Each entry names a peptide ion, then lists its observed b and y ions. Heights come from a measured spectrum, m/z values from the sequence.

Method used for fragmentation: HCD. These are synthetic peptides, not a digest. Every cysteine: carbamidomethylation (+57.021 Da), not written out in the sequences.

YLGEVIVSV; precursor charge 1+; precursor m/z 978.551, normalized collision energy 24
277.155; 5 "b2"
417.271; 4 "y4"
463.219; 14 "b4"
516.339; 3 "y5"
562.287; 58 "b5"
675.371; 100 "b6"
702.403; 5 "y7"
774.440; 89 "b7"
861.472; 25 "b8"

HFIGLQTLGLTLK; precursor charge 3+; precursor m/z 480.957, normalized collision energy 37
147.113; 38 "y1"
260.197; 20 "y2"
285.135; 67 "b2"
361.245; 30 "y3"
398.219; 17 "b3"
399.219; 11 "b7++"
455.240; 100 "b4"
474.329; 11 "y4"
531.350; 78 "y5"
568.324; 53 "b5"
644.434; 23 "y6"
696.383; 11 "b6"
745.482; 29 "y7"

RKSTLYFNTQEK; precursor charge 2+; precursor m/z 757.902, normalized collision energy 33
147.113; 81 "y1"
276.155; 96 "y2"
285.203; 12 "b2"
372.235; 7 "b3"
404.214; 36 "y3"
448.753; 10 "b7++"
473.283; 14 "b4"
505.262; 59 "y4"
505.775; 17 "b8++"
556.298; 53 "b9++"
586.367; 54 "b5"
619.305; 44 "y5"
620.328; 40 "b10++"
684.849; 54 "b11++"
766.373; 36 "y6"
896.499; 85 "b7"
929.436; 22 "y7"
1010.542; 100 "b8"
1042.520; 8 "y8"
1111.589; 50 "b9"
1143.568; 4 "y9"
1230.600; 7 "y10"
1239.648; 77 "b10"
1358.695; 13 "y11"
1368.691; 56 "b11"

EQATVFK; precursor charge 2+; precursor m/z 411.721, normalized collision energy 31
147.113; 48 "y1"
247.652; 1 "y4++"
258.108; 4 "b2"
294.181; 100 "y2"
329.146; 1 "b3"
347.200; 1 "y6++"
393.250; 29 "y3"
494.297; 27 "y4"
565.334; 54 "y5"
693.393; 2 "y6"

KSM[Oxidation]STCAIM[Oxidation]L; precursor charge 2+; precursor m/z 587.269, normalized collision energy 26
132.102; 54 "y1"
279.137; 61 "y2"
356.144; 1 "b6++"
363.170; 2 "b3"
391.662; 11 "b7++"
392.221; 4 "y3"
448.204; 14 "b8++"
450.202; 1 "b4"
463.258; 1 "y4"
521.722; 15 "b9++"
551.249; 4 "b5"
623.289; 2 "y5"
711.280; 6 "b6"
782.317; 42 "b7"
895.401; 100 "b8"
1042.437; 18 "b9"

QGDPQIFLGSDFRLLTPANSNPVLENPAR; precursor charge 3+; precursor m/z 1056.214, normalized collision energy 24
175.119; 4 "y1"
186.087; 8 "b2"
301.114; 31 "b3"
343.209; 6 "y3"
398.167; 11 "b4"
448.253; 9 "y8++"
457.252; 10 "y4"
505.275; 2 "y9++"
526.226; 13 "b5"
586.294; 8 "y5"
605.812; 2 "y11++"
639.310; 38 "b6"
689.857; 50 "y13++"
699.378; 9 "y6"
731.360; 3 "b13++"
740.381; 15 "y14++"
786.378; 14 "b7"
787.902; 4 "b14++"
798.447; 2 "y7"
844.444; 12 "b15++"
894.968; 20 "b16++"
895.500; 45 "y8"
899.462; 21 "b8"
931.516; 4 "y17++"
979.013; 3 "b18++"
1005.050; 29 "y18++"
1009.543; 10 "y9"
1036.034; 3 "b19++"
1062.563; 6 "y19++"
1079.550; 2 "b20++"
1096.575; 8 "y10"
1106.079; 12 "y20++"
1134.590; 78 "y21++"
1136.572; 5 "b21++"
1158.543; 4 "b11"
1191.132; 50 "y22++"
1210.617; 6 "y11"
1234.632; 2 "b23++"
1264.666; 100 "y23++"
1281.655; 3 "y12"
1321.208; 26 "y24++"
1355.695; 1 "b25++"
1378.707; 42 "y13"
1385.238; 5 "y25++"
1412.717; 1 "b26++"
1433.764; 37 "y26++"
1479.755; 13 "y14"
1491.278; 3 "y27++"
1519.788; 2 "y28++"
1687.880; 3 "b15"
1705.923; 1 "y16"
1788.928; 6 "b16"

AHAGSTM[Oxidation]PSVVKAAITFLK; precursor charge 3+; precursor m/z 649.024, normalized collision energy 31
147.113; 33 "y1"
209.103; 100 "b2"
260.197; 17 "y2"
280.140; 27 "b3"
407.265; 3 "y3"
428.685; 3 "b9++"
446.287; 5 "y8++"
508.313; 10 "y4"
525.242; 2 "b6"
621.397; 3 "y5"
627.319; 3 "b13++"
637.398; 11 "y12++"
672.277; 17 "b7"
692.434; 7 "y6"
710.915; 2 "y13++"
763.471; 25 "y7"
769.903; 2 "b16++"
833.466; 17 "y16++"
843.438; 3 "b17++"
868.984; 32 "y17++"
891.566; 18 "y8"
1054.499; 8 "b11"
1089.703; 3 "y10"
1273.788; 19 "y12"

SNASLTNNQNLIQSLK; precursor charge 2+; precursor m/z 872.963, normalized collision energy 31
147.113; 26 "y1"
202.082; 77 "b2"
260.197; 17 "y2"
273.119; 46 "b3"
347.229; 60 "y3"
360.151; 27 "b4"
473.235; 8 "b5"
475.287; 69 "y4"
574.283; 9 "b6"
588.372; 55 "y5"
636.849; 5 "y11++"
688.326; 2 "b7"
701.456; 24 "y6"
802.369; 2 "b8"
815.499; 40 "y7"
930.428; 2 "b9"
943.557; 25 "y8"
1057.600; 42 "y9"
1157.555; 6 "b11"
1171.643; 59 "y10"
1272.691; 100 "y11"
1385.775; 22 "y12"
1472.807; 15 "y13"
1543.844; 2 "y14"

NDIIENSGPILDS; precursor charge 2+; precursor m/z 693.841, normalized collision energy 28
106.050; 20 "y1"
221.077; 56 "y2"
230.077; 37 "b2"
334.161; 15 "y3"
343.161; 100 "b3"
456.245; 33 "b4"
544.298; 10 "y5"
585.288; 22 "b5"
601.319; 10 "y6"
699.331; 7 "b6"
786.363; 8 "b7"
843.384; 13 "b8"
1044.521; 9 "y10"
1053.521; 23 "b10"

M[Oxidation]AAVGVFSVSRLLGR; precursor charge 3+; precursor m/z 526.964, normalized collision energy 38
175.119; 44 "y1"
219.080; 44 "b2"
232.140; 6 "y2"
290.117; 21 "b3"
345.224; 7 "y3"
444.275; 9 "y8++"
517.809; 21 "y9++"
567.343; 7 "y10++"
595.854; 100 "y11++"
645.388; 81 "y12++"
680.907; 65 "y13++"
701.442; 19 "y6"
716.425; 30 "y14++"
1034.611; 6 "y9"

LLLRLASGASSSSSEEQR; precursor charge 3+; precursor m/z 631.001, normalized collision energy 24
175.119; 12 "y1"
227.175; 16 "b2"
303.178; 13 "y2"
368.167; 16 "y6++"
411.683; 16 "y7++"
412.771; 10 "b8++"
432.220; 21 "y3"
448.290; 37 "b9++"
455.199; 17 "y8++"
491.806; 39 "b10++"
498.715; 23 "y9++"
534.234; 3 "y10++"
535.322; 14 "b11++"
561.263; 33 "y4"
578.838; 6 "b12++"
606.260; 4 "y12++"
648.295; 95 "y5"
680.482; 23 "b6"
735.327; 100 "y6"
767.514; 16 "b7"
822.359; 93 "y7"
824.535; 23 "b8"
832.914; 27 "y16++"
858.942; 10 "b17++"
889.456; 9 "y17++"
895.572; 79 "b9"
909.391; 53 "y8"
982.604; 35 "b10"
996.423; 26 "y9"
1069.636; 20 "b11"
1156.668; 6 "b12"

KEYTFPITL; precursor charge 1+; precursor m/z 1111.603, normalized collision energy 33
233.150; 45 "y2"
258.145; 34 "b2"
421.208; 36 "b3"
443.286; 65 "y4"
522.256; 30 "b4"
590.355; 32 "y5"
669.324; 100 "b5"
879.461; 23 "b7"

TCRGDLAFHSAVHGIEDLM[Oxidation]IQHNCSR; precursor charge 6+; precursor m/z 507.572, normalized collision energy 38
175.119; 55 "y1"
225.099; 14 "y5+++"
262.151; 12 "y2"
337.145; 33 "y5++"
422.182; 24 "y3"
457.717; 14 "y7++"
484.898; 12 "b13+++"
503.905; 20 "b14+++"
529.745; 16 "b9++"
530.245; 10 "y13+++"
536.225; 61 "y4"
573.261; 19 "b10++"
590.235; 30 "b5"
608.780; 23 "b11++"
622.957; 15 "b17+++"
658.314; 34 "b12++"
673.283; 100 "y5"
703.319; 10 "b6"
755.354; 9 "b14++"
774.356; 15 "b7"
801.342; 35 "y6"
914.426; 14 "y7"
921.425; 23 "b8"